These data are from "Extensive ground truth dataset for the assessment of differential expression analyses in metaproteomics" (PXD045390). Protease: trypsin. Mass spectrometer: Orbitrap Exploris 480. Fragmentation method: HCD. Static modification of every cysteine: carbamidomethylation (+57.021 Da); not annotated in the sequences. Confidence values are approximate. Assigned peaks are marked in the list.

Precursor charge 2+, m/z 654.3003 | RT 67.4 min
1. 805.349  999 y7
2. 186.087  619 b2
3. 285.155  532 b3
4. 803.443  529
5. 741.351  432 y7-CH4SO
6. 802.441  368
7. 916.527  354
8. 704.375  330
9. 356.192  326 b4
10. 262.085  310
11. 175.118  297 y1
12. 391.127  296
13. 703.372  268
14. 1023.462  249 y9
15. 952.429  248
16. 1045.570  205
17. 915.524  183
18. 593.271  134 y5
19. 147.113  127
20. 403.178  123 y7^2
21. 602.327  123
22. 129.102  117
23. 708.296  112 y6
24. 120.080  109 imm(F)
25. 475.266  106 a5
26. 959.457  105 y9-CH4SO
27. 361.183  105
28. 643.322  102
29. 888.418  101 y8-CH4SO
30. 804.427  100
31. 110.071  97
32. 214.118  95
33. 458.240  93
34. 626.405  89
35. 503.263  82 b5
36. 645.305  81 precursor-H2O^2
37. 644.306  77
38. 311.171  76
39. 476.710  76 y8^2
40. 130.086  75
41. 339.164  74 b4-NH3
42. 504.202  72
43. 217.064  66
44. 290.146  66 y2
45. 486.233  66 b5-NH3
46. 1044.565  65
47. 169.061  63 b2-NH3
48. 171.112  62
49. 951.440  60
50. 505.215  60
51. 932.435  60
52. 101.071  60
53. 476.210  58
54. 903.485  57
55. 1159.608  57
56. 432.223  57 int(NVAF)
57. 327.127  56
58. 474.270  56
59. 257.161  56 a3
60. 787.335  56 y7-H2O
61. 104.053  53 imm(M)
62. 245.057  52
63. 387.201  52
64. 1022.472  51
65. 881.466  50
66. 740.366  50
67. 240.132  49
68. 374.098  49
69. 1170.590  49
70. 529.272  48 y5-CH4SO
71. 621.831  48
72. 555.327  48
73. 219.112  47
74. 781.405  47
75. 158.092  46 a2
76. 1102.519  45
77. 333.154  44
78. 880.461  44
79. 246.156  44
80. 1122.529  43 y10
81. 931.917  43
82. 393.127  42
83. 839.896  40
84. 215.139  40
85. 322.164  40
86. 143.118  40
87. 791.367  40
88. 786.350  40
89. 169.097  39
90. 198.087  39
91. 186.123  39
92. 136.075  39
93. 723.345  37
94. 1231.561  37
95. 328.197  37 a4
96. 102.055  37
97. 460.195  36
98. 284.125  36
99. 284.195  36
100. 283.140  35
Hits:
  ANVAFPN(+0.98)GM(+15.99)VDR, very likely, 90%
PTMs: deamidation on N7 and oxidation on M9 | Theoretical neutral mass: 1306.5976 Da | Error: -8.8 ppm | Matched intensity: 44% | Bond coverage: 8 of 11